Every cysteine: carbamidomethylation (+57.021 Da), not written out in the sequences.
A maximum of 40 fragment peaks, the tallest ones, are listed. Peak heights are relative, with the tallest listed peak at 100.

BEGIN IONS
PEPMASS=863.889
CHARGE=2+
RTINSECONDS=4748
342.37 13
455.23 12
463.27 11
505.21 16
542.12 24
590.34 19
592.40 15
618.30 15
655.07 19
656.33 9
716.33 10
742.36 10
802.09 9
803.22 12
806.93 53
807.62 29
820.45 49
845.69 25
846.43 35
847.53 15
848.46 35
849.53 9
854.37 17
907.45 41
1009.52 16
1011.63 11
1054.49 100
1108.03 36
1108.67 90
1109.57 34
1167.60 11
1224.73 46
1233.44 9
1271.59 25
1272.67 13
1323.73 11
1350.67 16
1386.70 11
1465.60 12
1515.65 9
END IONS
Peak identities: y9 (1054.49), y7 (820.45), y11 (1224.73), y8 (907.45), a12 (1350.67), y5 (592.40), b13 (1465.60), y12 (1323.73), y4 (463.27), y10 (1167.60), y13++ (742.36), b6-NH3 (656.33)
Best candidate: ENCVGIFSDIENSSR
ID confidence: 99%
PTMs: only the fixed ones
Formula: C70H111N21O28S
Intensity explained: 35%
Bonds covered: 10 of 14
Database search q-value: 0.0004
From protein: U3 small nucleolar RNA-associated protein 4 (UTP4, Q06679)
Location: 631-645
Organism: Saccharomyces cerevisiae
Neutral mass: 1725.763 Da
Order not fixed by the main ion series: E1-N2, D9-I10, N12-S13, S14-R15

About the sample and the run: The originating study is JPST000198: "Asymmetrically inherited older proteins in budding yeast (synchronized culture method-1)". Organism(s): Saccharomyces cerevisiae. The study looks for older proteins that are asymmetrically kept by budding yeast mother cells during division. Cells were synchronized in G1 with alpha-factor mating pheromone, then grown through one cycle while newly made proteins were labelled with a stable isotope amino acid. Mother and daughter cells were then separated and analysed in three datasets, each split into fractions. Sample conditions: material: daughter cells; treatment: alpha-factor synchronization; time: one cell cycle after G1 release; fraction: fraction 2. Cleaved with trypsin. Measurements were performed with LTQ Orbitrap as the instrument. Fragment m/z values are accurate only to about 0.5.